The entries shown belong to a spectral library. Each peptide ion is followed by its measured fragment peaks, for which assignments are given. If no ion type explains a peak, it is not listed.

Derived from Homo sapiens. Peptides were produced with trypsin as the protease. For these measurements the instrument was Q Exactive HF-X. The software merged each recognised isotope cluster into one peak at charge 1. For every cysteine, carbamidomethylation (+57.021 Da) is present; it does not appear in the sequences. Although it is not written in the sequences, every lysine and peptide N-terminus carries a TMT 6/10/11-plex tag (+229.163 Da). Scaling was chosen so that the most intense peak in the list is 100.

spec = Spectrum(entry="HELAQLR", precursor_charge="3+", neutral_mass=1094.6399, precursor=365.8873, peak_list=[(101.071,8,"imm. Q"),(102.055,65,"imm. E"),(110.071,30,"imm. H"),(112.087,7,"imm. R-17"),(158.092,30,"y1-17"),(175.119,85,"y1"),(184.118,35,"b1^2+"),(200.103,23,"int. AQ"),(230.170,87,"whole tag"),(248.639,29,"b2^2+"),(271.176,29,"y2-17"),(288.203,25,"y2"),(313.187,9,"int. LAQ"),(339.234,36,"a1"),(398.250,5,"y3-18"),(399.235,22,"y3-17"),(416.261,36,"y3"),(468.276,20,"a2"),(470.272,14,"y4-17"),(487.298,100,"y4"),(496.271,88,"b2"),(581.361,14,"a3"),(600.382,23,"y5"),(609.355,20,"b3"),(680.394,3,"b4"),(729.425,4,"y6")])
Confidence in the match: 0.99